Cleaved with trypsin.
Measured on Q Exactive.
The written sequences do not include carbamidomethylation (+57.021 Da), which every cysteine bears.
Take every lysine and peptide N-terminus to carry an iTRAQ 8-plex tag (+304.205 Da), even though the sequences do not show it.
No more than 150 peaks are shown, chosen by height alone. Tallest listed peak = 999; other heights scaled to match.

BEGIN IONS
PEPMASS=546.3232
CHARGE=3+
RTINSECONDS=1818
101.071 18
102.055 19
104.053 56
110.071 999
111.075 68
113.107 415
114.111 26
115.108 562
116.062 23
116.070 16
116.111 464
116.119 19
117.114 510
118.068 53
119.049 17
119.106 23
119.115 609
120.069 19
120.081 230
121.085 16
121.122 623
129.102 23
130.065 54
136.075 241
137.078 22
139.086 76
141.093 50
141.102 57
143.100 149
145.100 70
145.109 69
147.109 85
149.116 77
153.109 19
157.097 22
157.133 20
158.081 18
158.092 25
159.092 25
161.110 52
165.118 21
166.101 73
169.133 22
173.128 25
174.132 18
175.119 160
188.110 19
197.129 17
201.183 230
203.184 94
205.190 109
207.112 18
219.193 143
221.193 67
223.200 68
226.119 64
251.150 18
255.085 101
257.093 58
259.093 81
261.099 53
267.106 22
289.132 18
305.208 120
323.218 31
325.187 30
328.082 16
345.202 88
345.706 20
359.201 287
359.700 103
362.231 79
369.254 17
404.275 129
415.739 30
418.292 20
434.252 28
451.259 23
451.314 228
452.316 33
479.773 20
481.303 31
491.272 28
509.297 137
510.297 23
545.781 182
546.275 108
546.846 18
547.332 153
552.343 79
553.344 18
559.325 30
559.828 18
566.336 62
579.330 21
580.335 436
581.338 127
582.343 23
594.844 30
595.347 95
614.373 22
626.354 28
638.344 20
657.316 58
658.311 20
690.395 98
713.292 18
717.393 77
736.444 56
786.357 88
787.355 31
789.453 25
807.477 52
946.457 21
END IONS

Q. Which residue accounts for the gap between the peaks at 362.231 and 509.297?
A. A gap of 147.066 fits phenylalanine (F), residue mass 147.068.

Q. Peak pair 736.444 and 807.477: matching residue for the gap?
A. A residue mass of 71.037, that of alanine (A), matches the observed gap of 71.033.

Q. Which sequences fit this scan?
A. {"GFAHLAGLDK": "99%"}

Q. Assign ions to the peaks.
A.
- 110.071: H immonium
- 111.075: H immonium M+1
- 113.107: tag reporter
- 114.111: tag reporter
- 115.108: tag reporter
- 116.111: tag reporter
- 116.119: tag reporter
- 117.114: tag reporter
- 119.106: tag reporter
- 119.115: tag reporter
- 121.122: tag reporter
- 251.150: internal HL
- 305.208: whole tag
- 359.201: b4(2+)
- 359.700: b4(2+) M+1
- 362.231: b1
- 415.739: b5(2+)
- 451.259: b6(2+)
- 451.314: y1
- 452.316: y1 M+1
- 479.773: b7(2+)
- 481.303: a2
- 509.297: b2
- 510.297: b2 M+1
- 552.343: a3
- 553.344: a3 M+1
- 566.336: y2
- 580.335: b3
- 581.338: b3 M+1
- 582.343: b3 M+2
- 717.393: b4
- 736.444: y4
- 807.477: y5

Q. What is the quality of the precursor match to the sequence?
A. The calculated m/z is 546.3259, so the error is -4.9 ppm.